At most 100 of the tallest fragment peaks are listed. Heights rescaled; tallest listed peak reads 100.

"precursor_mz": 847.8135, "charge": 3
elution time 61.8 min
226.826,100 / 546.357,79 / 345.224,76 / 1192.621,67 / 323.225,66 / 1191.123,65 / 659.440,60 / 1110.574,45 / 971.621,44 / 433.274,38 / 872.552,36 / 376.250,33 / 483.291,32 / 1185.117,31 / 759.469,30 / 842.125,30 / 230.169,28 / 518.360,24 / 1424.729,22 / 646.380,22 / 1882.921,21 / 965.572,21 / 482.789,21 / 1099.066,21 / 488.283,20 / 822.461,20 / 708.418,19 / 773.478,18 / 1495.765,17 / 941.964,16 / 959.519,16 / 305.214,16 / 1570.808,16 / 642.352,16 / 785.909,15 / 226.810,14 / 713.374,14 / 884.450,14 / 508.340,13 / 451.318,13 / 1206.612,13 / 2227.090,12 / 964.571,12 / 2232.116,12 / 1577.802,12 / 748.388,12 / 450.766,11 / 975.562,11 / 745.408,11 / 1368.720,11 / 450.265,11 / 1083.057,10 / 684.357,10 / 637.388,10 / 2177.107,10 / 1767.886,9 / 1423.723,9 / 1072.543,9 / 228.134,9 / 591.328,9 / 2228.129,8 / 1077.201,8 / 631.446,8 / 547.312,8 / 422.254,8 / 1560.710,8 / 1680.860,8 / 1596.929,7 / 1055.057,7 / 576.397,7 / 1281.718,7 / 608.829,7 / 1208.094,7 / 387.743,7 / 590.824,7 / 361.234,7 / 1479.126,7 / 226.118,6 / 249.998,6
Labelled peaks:
  305.214 tag ion
  433.274 b1
  451.318 y1
  508.340 y2
  547.312 b2
  608.829 y9++
  637.388 y3
  646.380 b3
  708.418 y4
  759.469 b4
  785.909 y12++
  822.461 y5
  842.125 prec-NH3+++
  872.552 b5
  959.519 y6
  971.621 b6
  1570.808 y12
Possible identities:
1. [TMTpro]-QNVLLVPQEGVTHNAQ[Deamidated]GK[TMTpro], probability 0.99
Molecular formula: C99[13C]14H187N27[15N]4O34
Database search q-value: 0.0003

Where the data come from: Proteolysis was carried out with trypsin. Which instrument? Orbitrap Fusion Lumos.